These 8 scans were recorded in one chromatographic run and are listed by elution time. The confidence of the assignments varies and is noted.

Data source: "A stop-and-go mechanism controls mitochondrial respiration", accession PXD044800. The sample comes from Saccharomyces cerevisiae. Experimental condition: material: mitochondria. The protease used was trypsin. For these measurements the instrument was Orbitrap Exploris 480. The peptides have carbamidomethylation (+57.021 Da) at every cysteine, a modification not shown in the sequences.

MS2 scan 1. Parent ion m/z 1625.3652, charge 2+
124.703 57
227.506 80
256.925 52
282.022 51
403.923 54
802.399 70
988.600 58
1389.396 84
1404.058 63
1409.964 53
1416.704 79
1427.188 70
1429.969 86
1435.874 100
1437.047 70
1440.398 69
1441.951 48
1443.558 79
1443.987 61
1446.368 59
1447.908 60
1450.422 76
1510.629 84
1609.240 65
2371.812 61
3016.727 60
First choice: unknown
Observed mass: 3248.716 Da

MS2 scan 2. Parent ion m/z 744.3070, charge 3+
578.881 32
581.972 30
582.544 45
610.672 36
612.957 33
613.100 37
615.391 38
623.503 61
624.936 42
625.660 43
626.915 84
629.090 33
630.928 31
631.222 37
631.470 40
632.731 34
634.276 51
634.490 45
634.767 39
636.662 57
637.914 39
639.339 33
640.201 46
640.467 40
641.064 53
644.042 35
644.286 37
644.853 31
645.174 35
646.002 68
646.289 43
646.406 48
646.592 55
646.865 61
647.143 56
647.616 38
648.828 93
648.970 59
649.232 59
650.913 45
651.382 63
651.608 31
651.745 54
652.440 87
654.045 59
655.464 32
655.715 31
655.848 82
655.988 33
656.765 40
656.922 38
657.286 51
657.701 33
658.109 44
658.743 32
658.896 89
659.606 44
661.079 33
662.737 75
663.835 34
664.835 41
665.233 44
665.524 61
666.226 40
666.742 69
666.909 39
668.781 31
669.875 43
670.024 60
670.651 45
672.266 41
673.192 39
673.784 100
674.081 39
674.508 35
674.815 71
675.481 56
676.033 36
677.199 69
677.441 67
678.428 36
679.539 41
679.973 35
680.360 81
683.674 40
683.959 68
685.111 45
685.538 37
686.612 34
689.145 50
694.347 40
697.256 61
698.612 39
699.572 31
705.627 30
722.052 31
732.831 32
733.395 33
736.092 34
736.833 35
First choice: unidentified
Observed mass: 2229.899 Da

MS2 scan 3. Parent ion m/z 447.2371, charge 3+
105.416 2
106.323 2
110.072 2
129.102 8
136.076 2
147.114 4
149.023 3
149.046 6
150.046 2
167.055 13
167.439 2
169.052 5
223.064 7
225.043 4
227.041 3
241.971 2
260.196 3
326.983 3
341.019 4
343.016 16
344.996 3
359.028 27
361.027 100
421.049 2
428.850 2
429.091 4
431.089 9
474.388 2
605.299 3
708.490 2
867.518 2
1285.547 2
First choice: no peptide assigned
Observed mass: 1338.689 Da

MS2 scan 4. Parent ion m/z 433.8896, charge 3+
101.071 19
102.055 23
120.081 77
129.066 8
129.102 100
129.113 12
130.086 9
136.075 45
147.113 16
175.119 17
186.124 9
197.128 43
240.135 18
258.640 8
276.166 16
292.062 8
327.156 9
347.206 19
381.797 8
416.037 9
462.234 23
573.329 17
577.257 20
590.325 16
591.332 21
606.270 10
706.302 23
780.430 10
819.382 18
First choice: unassigned
Observed mass: 1298.647 Da

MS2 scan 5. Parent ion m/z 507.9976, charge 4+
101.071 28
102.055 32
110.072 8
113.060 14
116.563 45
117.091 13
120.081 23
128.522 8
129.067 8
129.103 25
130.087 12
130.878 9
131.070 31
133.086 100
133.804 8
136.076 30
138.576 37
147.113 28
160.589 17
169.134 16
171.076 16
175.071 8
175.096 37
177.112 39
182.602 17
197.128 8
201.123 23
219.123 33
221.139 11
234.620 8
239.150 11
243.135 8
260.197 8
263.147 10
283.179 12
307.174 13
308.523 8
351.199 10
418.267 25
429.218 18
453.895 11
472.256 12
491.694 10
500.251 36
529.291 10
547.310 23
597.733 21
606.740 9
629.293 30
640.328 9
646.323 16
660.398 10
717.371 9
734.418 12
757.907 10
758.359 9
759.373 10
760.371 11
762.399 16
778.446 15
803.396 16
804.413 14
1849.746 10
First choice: unassigned
Observed mass: 2027.961 Da

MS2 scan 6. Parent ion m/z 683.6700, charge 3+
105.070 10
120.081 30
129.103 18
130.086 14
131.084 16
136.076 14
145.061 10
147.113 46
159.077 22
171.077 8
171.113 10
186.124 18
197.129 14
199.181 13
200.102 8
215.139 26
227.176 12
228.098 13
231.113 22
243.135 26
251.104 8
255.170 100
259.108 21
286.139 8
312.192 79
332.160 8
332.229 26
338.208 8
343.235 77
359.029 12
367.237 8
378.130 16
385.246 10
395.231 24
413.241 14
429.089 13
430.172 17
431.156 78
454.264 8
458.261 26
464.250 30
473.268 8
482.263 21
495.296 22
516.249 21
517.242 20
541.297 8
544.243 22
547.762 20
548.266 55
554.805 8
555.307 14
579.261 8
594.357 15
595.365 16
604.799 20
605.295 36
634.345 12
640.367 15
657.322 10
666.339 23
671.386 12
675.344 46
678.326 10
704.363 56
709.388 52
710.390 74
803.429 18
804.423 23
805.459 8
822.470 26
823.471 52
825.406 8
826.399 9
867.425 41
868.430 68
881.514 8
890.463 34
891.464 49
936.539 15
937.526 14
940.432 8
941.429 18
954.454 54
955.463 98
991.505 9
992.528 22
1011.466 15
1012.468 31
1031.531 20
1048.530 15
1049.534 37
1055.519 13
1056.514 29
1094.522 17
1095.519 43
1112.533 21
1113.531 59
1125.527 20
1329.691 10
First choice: no confident match
Observed mass: 2047.988 Da

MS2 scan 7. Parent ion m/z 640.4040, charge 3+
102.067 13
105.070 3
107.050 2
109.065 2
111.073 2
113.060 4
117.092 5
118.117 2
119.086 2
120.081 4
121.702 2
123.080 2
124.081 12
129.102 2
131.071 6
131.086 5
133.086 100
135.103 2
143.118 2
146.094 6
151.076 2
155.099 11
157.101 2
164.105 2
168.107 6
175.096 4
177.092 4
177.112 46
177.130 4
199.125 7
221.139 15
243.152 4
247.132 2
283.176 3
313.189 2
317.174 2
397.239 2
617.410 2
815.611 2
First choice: no confident match
Observed mass: 1918.190 Da

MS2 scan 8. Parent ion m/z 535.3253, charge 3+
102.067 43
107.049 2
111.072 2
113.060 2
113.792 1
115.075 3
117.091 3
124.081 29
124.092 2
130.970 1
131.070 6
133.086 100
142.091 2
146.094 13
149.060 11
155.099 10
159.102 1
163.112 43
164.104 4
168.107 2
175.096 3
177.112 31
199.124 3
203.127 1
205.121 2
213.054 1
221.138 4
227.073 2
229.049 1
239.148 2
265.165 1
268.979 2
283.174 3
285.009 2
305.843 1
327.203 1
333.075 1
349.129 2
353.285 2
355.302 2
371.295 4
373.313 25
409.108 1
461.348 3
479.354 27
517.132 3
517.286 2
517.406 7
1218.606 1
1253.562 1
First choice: no peptide assigned
Observed mass: 1602.954 Da